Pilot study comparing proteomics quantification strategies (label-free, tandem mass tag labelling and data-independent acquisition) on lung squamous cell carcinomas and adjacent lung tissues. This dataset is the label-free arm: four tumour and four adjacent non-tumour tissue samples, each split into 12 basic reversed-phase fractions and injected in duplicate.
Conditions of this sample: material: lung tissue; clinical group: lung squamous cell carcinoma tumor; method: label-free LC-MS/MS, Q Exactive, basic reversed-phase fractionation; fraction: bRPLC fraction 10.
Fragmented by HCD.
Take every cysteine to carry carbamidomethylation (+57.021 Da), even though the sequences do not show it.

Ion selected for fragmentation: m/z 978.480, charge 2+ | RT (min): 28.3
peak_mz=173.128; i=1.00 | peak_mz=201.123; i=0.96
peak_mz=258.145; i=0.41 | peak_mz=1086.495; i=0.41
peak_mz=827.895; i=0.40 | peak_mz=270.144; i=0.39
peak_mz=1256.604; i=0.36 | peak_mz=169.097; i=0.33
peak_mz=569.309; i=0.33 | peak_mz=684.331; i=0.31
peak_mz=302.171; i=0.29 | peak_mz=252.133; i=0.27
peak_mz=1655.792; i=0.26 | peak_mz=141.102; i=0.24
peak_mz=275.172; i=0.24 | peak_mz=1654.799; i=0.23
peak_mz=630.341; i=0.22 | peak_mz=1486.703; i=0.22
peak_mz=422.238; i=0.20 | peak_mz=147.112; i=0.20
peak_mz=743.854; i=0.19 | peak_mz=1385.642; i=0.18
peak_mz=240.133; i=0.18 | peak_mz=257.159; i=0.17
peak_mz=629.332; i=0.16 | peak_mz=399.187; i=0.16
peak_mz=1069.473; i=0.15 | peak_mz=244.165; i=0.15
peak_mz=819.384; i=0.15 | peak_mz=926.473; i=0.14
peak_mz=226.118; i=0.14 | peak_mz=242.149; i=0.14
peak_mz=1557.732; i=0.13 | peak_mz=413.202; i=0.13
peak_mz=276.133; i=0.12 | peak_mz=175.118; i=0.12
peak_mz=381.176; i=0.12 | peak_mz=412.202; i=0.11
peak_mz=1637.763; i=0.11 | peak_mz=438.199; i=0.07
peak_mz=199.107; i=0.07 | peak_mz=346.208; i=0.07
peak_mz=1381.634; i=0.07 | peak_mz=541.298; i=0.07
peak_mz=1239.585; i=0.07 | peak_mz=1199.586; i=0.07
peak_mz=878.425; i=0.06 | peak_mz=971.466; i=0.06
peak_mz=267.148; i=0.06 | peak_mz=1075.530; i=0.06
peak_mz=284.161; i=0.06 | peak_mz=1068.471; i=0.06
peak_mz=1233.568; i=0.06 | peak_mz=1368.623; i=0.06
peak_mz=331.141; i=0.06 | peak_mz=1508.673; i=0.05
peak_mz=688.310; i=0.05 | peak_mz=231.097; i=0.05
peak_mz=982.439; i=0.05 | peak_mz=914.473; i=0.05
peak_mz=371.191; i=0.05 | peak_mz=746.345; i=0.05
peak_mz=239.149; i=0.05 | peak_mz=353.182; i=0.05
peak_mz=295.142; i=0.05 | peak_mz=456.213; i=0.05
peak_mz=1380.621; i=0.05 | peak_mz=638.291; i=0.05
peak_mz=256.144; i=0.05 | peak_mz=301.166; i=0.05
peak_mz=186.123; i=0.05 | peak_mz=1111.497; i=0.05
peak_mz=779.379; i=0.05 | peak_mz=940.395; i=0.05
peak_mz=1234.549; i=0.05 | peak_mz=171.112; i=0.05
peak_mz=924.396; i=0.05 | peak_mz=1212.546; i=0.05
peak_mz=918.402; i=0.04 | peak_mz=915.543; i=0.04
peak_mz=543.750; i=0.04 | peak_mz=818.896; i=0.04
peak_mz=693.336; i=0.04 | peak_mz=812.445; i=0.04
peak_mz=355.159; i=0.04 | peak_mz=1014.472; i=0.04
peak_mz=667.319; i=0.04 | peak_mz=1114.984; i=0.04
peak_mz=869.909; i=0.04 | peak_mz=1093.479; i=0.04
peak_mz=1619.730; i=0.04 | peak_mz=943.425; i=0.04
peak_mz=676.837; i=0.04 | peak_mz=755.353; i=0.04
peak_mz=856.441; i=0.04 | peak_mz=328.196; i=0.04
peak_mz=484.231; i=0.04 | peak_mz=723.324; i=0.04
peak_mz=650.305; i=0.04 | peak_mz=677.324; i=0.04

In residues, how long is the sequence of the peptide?
Peptide length = 17 residues.

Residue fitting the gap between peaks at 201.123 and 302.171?
With a residue mass of 101.048, threonine (T) matches the gap of 101.048.

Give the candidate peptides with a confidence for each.
SLTPATEGLCNKDFFQK [0.99]

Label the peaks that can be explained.
| m/z | ion |
|---|---|
| 173.128 | a_2 |
| 201.123 | b_2 |
| 258.145 | y_2-NH3 |
| 1086.495 | y_8 |
| 827.895 | y_14++ |
| 270.144 | internal TPA |
| 1256.604 | y_10 |
| 169.097 | internal PA |
| 569.309 | y_4 |
| 684.331 | y_5 |
| 302.171 | b_3 |
| 252.133 | internal TPA-H2O |
| 1655.792 | y_14 M+1 |
| 141.102 | internal PA-CO |
| 275.172 | y_2 |
| 1654.799 | y_14 |
| 1486.703 | y_12 |
| 422.238 | y_3 |
| 147.112 | y_1 |
| 743.854 | y_12++ |
| 1385.642 | y_11 |
| 257.159 | y_2-H2O |
| 399.187 | internal PATE |
| 1069.473 | y_8-NH3 |
| 819.384 | y_14-NH3++ |
| 926.473 | y_7 |
| 1557.732 | y_13 |
| 276.133 | internal FQ |
| 1637.763 | y_14-NH3 |
| 199.107 | internal TP |
| 1239.585 | y_10-NH3 |
| 1199.586 | y_9 |
| 878.425 | y_15++ |
| 267.148 | internal FF-CO |
| 284.161 | b_3-H2O |
| 1368.623 | y_11-NH3 |
| 331.141 | internal GLC |
| 231.097 | internal TE |
| 371.191 | internal TPAT |
| 295.142 | internal FF |
| 779.379 | y_13++ |
| 171.112 | internal GL |
| 543.750 | y_8++ |
| 818.896 | y_14-H2O++ |
| 693.336 | y_11++ |
| 812.445 | y_6 |
| 667.319 | y_5-NH3 |
| 869.909 | y_15-NH3++ |

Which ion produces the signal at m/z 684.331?
The peak at m/z 684.331 is y_5: the last 5 residues (DFFQK), charge 1+.